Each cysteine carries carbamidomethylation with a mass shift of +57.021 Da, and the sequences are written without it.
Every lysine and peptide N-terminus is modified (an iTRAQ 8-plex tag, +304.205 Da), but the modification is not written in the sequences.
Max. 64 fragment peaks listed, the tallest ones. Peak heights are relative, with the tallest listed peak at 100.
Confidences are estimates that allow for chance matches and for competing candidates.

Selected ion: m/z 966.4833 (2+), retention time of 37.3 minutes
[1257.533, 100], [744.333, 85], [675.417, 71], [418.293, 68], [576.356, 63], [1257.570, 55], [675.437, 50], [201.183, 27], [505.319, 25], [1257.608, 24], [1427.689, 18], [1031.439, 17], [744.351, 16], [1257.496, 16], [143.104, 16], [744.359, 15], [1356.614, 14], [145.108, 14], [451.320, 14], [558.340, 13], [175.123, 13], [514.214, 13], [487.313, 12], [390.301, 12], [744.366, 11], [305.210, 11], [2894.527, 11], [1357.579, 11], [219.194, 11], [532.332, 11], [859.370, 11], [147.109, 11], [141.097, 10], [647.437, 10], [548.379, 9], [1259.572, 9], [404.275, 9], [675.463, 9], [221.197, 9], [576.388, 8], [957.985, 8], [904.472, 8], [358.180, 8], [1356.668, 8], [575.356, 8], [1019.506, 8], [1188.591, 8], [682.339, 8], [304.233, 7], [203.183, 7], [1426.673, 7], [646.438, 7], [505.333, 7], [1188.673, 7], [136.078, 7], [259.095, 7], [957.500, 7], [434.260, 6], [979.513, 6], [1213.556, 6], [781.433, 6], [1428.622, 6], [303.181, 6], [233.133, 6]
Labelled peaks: {"303.181": "y2", "744.351": "y5", "859.370": "y6", "1257.570": "y10", "1356.614": "y11", "1427.689": "y12", "418.293": "b1", "505.333": "b2", "576.356": "b3", "675.437": "b4", "487.313": "b2-H2O", "390.301": "a1", "548.379": "a3", "647.437": "a4", "957.500": "parent-H2O^2+", "957.985": "parent-NH3^2+", "514.214": "internal PETAD", "136.078": "imm Y"}
Best match: LSAVPETADMFYQR (99%)
Mods: only the fixed ones | Explained intensity: 35% | Bond coverage: 7 of 13 | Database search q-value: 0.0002 | Order not shown by the fragments: P5-A8, M10-Y12, Q13-R14

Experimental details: Material from Arachis hypogaea was analysed. Proteins were proteolysed with trypsin. MS instrument: TripleTOF 5600.